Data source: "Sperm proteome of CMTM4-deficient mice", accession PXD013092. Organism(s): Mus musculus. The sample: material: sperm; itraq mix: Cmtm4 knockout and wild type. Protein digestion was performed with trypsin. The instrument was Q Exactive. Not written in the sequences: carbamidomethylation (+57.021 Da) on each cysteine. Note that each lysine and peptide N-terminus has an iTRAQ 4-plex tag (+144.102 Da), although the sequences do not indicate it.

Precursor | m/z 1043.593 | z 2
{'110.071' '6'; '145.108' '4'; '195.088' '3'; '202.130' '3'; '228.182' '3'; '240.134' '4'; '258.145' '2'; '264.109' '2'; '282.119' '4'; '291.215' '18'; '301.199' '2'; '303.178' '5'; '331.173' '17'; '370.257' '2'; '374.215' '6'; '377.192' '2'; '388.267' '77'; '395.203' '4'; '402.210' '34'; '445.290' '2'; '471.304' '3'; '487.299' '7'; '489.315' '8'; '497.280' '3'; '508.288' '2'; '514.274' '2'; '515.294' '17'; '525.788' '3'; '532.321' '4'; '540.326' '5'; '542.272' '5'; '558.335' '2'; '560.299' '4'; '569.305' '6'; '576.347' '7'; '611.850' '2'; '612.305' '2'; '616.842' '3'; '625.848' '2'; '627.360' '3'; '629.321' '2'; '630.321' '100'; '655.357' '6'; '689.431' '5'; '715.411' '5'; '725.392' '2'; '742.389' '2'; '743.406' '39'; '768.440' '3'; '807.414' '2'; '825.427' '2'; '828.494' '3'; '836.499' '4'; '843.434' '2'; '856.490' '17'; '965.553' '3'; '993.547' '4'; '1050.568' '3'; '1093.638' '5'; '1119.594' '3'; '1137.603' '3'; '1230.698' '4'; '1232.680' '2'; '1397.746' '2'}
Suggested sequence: GEALDLLHGSLFLSTPK
Estimated confidence: 99%
Other possibilities: none found
Modifications: only the fixed ones
Molecular formula: C90[13C]6H156N22[15N]2O27
Calculated monoisotopic mass: 2085.1714 Da
Intensity explained: 90%
Backbone bonds with an ion: 16 of 16
Species: Mus musculus
Residues whose order the peaks leave open: none
Explained peaks: 110.071 [imm H] | 145.108 [intact tag] | 195.088 [HG internal] | 202.130 [b1] | 240.134 [GSL-H2O internal] | 258.145 [GSL internal] | 264.109 [HGS-H2O internal] | 282.119 [HGS internal] | 291.215 [y1] | 303.178 [a2] | 331.173 [b2] | 370.257 [y2-H2O] | 374.215 [a3] | 388.267 [y2] | 395.203 [LHGS internal] | 402.210 [b3] | 471.304 [y3-H2O] | 487.299 [a4] | 489.315 [y3] | 497.280 [b8++] | 515.294 [b4] | 525.788 [b9++] | 558.335 [y4-H2O] | 560.299 [b10-H2O++] | 569.305 [b10++] | 576.347 [y4] | 612.305 [b5-H2O] | 616.842 [b11-H2O++] | 625.848 [b11++] | 630.321 [b5] | 689.431 [y5] | 715.411 [a6] | 725.392 [b6-H2O] | 743.406 [b6] | 828.494 [a7] | 836.499 [y6] | 856.490 [b7] | 965.553 [a8] | 993.547 [b8] | 1050.568 [b9] | 1093.638 [y9] | 1119.594 [b10-H2O] | 1137.603 [b10] | 1230.698 [y10] | 1232.680 [b11-H2O] | 1397.746 [b12]